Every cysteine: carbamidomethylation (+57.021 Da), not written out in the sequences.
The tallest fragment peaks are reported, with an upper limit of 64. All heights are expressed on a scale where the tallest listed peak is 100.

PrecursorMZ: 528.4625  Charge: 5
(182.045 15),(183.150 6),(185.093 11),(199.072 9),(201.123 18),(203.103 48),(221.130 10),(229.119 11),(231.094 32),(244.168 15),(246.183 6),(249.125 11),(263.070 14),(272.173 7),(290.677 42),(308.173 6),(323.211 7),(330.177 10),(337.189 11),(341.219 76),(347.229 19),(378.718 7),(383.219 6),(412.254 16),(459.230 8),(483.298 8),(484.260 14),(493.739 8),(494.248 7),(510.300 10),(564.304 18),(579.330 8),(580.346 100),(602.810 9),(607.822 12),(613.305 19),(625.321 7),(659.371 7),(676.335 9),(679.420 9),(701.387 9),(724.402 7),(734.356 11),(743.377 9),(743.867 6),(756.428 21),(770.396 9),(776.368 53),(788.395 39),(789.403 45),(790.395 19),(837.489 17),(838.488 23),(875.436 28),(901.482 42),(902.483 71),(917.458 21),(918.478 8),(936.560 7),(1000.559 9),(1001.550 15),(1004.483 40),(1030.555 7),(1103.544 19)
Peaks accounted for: y(2) (246.183), y(3) (347.229), y(4) (510.300), y(5) (625.321), b(3) (308.173), b(7) (770.396), b(13)²⁺ (743.377), y(16)-H2O²⁺ (875.436), b(13)-H2O²⁺ (734.356)
Ranked matches:
* AVHTVDFTADKYHVVSGADDYTVK, very likely, 90%
Modifications: none | Elemental formula: C118H176N30O39 | Theoretical neutral mass: 2637.2711 Da | Protein's organism: Homo sapiens

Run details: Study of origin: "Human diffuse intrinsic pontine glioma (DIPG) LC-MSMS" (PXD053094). This sample is of Homo sapiens origin. Sample conditions: material: anti-Flag immunoprecipitate from whole-cell lysate; extract: Flag affinity pull-down, SDS-PAGE gel bands. Proteins were proteolysed with trypsin. Fragmentation: HCD; instrument: Q Exactive HF.